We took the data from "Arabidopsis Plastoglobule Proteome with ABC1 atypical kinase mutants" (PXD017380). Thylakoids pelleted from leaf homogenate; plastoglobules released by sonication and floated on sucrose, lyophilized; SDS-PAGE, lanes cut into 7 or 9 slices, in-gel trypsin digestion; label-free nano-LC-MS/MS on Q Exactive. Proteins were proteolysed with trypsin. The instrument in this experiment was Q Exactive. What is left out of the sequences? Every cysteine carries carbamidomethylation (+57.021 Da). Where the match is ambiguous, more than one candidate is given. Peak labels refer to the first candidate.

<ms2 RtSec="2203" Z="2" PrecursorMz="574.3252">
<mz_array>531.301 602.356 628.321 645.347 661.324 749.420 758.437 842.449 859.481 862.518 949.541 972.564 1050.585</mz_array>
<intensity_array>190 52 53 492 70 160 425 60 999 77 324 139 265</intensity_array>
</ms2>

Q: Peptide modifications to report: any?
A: No.

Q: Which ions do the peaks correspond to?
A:
602.356 y5
749.420 y6 +F
862.518 y7 +L
949.541 y8 +S
1050.585 y9 +T
661.324 b6

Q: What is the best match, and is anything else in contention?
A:
#1 PTSLFDIQVK (99%)

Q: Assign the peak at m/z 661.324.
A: m/z 661.324 is due to b6, that is, the first 6 residues (PTSLFD), charge 1+.